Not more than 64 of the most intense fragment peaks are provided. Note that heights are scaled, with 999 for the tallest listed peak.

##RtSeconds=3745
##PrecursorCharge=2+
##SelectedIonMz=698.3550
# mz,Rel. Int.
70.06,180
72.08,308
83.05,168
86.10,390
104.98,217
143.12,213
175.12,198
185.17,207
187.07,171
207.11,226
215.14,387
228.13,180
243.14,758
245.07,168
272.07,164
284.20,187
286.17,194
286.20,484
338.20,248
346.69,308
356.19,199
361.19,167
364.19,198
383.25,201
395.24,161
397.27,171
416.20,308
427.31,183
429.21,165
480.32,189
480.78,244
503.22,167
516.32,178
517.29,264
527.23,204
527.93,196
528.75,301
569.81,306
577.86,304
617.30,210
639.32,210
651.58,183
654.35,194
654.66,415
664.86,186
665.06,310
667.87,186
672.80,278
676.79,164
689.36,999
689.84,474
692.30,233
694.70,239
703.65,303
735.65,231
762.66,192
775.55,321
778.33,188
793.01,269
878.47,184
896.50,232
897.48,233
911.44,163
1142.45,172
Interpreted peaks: [(175.12, "y1 +R"), (361.19, "y2 +W"), (517.29, "y4 +GV"), (654.35, "y5 +H"), (911.44, "y7 +QE"), (243.14, "b2 +EI"), (215.14, "a2"), (689.36, "prec-H2O^2"), (689.84, "prec-NH3^2"), (72.08, "imm. V"), (86.10, "imm. L/I")]
Putative IDs: {"EILEQEHGVWR": 0.55, "anything else": 0.45}
Neutral mass: 1394.695 Da

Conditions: This one is from Haloferax mediterranei ATCC 33500. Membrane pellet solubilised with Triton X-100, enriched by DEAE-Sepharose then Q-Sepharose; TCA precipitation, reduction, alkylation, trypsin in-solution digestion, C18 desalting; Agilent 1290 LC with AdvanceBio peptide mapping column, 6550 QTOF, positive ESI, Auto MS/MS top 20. Sample details: strain: R-4 (ATCC 33500); material: membrane fraction (detergent micelles); genotype: wild type; treatment: anaerobic with 50 mM nitrate (denitrifying); time: 6 days anaerobic incubation; medium: 20% salt water with 0.5% yeast extract; extract: Triton X-100 solubilised membrane proteins; method: reversed-phase peptide LC, positive ESI QTOF, Auto MS/MS. Digest: trypsin. Method used for fragmentation: CID.